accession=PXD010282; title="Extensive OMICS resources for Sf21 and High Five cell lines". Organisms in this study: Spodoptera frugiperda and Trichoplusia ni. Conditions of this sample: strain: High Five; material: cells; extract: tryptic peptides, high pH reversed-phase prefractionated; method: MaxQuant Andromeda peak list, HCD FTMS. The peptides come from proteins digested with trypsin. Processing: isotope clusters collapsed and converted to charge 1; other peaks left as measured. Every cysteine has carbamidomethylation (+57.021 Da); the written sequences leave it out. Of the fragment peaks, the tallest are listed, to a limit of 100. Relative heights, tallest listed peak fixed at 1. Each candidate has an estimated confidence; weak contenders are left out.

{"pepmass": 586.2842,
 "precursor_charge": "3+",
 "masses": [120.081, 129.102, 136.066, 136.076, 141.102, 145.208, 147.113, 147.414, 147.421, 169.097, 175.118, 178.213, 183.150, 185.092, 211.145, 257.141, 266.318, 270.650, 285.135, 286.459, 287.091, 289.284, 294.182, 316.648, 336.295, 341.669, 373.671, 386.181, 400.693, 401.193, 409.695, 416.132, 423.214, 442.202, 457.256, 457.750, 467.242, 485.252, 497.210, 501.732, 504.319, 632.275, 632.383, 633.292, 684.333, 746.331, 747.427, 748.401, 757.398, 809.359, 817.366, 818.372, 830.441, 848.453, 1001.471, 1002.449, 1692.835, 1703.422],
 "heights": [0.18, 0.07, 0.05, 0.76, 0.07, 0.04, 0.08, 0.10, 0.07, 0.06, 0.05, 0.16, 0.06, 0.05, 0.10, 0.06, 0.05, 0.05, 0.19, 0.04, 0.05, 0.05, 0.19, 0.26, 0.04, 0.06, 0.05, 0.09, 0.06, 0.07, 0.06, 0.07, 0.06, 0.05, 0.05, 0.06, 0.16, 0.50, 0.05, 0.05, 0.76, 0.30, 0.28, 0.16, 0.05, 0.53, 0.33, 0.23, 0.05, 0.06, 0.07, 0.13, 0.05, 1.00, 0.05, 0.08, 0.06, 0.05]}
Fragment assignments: immonium F = 120.08 | y1-H2O = 129.10 | immonium Y = 136.08 | internal AP-CO = 141.10 | y1 = 147.11 | internal AP = 169.10 | internal PL-CO = 183.15 | internal PL = 211.15 | a2 = 257.14 | b2 = 285.14 | y2 = 294.18 | b5++ = 316.65 | b6++ = 373.67 | b3 = 386.18 | a4 = 457.26 | b4-H2O = 467.24 | b4 = 485.25 | b8-NH3++ = 497.21 | y4 = 504.32 | y6 = 632.38 | b6 = 746.33 | y8-H2O = 830.44 | y8 = 848.45
Candidate sequences:
1. HFTVM(+15.99)NYTDGAPLFK: 0.99
Modifications: oxidation on M5
Elemental formula: C81H117N19O23S
Precursor error: +1.0 ppm
Backbone bonds with an ion: 10 of 14
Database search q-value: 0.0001
From protein: Tubulin--tyrosine ligase-like protein 12 (LOC113504841, A0A7E5WS43)
Position in protein: 483-497